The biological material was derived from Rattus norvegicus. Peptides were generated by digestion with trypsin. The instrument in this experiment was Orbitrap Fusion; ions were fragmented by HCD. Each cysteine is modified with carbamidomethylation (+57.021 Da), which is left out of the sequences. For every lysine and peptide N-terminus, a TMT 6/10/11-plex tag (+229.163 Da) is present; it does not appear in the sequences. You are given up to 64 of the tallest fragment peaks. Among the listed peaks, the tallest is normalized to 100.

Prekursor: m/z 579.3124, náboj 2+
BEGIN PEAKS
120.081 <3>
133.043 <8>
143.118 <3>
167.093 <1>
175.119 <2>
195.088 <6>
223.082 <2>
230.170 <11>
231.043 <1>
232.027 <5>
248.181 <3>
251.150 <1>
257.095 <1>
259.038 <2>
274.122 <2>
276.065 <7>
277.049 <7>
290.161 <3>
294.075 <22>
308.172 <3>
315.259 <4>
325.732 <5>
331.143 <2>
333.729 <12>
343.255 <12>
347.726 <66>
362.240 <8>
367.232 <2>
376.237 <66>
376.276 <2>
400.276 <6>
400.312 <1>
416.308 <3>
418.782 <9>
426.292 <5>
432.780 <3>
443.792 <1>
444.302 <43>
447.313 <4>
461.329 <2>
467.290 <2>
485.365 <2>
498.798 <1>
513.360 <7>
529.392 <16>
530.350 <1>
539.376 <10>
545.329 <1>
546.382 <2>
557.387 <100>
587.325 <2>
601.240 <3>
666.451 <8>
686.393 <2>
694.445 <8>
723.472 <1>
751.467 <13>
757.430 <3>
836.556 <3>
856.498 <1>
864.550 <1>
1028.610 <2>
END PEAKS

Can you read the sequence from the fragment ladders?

The neutral mass calculated from the precursor m/z 579.3124 and charge 2+ is 1156.610 Da.

We read the b series from the N-terminus, starting from a proton (1.007):
b1 343.255: +342.248 = L/I with the terminal +229.16
b2 444.302: +101.047 = T
b3 557.387: +113.085 = L/I
b4 694.445: +137.058 = H
b5 751.467: +57.022 = G
b6 864.550: +113.083 = L/I
From: last b ion; to: whole peptide (MH+ - H2O); difference: 275.06 = a gap that may be C(+57.02) + D (this step gives no order)

Result: LTLHGL(275.06 Da), incomplete where a mass is shown. Any L could be I.

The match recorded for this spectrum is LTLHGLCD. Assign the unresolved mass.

275.06 Da is C[+57.0215]D, whose residues add up to 275.058.
Total: 1156.611 Da calculated, 1156.610 Da from the precursor.

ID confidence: 0.99
What each peak is: [(133.043, "C(cam) immonium"), (167.093, "int(HG-CO)"), (195.088, "int(HG)"), (230.170, "cleaved tag"), (251.150, "int(LH)"), (274.122, "int(LC)"), (276.065, "y2-H2O"), (294.075, "y2"), (308.172, "int(LHG)"), (315.259, "a1"), (331.143, "int(GLC)"), (343.255, "b1"), (347.726, "b4++"), (367.232, "b5-H2O++"), (376.237, "b5++"), (416.308, "a2"), (426.292, "b2-H2O"), (432.780, "b6++"), (444.302, "b2"), (529.392, "a3"), (539.376, "b3-H2O"), (557.387, "b3"), (601.240, "y5"), (666.451, "a4"), (694.445, "b4"), (723.472, "a5"), (751.467, "b5"), (836.556, "a6"), (864.550, "b6")]